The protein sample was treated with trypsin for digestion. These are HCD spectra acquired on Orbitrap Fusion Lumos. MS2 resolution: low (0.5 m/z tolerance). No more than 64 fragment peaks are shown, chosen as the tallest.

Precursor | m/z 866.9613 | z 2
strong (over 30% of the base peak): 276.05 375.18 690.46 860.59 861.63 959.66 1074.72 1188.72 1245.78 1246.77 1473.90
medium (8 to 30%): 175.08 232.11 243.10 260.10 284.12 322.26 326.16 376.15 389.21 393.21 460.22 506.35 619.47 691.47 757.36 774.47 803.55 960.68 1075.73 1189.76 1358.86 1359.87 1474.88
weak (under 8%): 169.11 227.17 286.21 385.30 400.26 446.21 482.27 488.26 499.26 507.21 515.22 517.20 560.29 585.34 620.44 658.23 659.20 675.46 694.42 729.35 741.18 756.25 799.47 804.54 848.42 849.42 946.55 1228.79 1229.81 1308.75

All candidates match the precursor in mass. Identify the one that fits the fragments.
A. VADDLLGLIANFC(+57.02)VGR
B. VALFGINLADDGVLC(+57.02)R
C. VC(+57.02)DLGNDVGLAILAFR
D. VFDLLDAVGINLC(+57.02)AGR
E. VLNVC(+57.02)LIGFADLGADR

Choice C, VC(+57.02)DLGNDVGLAILAFR. b and y ions that find a matching peak: 3 for A, 4 for B, 19 for C, 7 for D and 1 for E.

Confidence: very strong, 99%
Labelled peaks:
m/z 175.08: y1
m/z 232.11: a2
m/z 243.10: b2-NH3
m/z 260.10: b2
m/z 322.26: y2
m/z 375.18: b3
m/z 376.15: b3 isotope
m/z 393.21: y3
m/z 460.22: a4
m/z 488.26: b4
m/z 506.35: y4
m/z 507.21: y4 isotope
m/z 517.20: a5
m/z 619.47: y5
m/z 620.44: y5 isotope
m/z 690.46: y6
m/z 691.47: y6 isotope
m/z 756.25: b7-H2O
m/z 757.36: b7-NH3
m/z 774.47: b7
m/z 803.55: y7
m/z 804.54: y7 isotope
m/z 860.59: y8
m/z 861.63: y8 isotope
m/z 959.66: y9
m/z 960.68: y9 isotope
m/z 1074.72: y10
m/z 1075.73: y10 isotope
m/z 1188.72: y11
m/z 1189.76: y11 isotope
m/z 1228.79: y12-NH3
m/z 1229.81: y12-NH3 isotope
m/z 1245.78: y12
m/z 1246.77: y12 isotope
m/z 1358.86: y13
m/z 1359.87: y13 isotope
m/z 1473.90: y14
m/z 1474.88: y14 isotope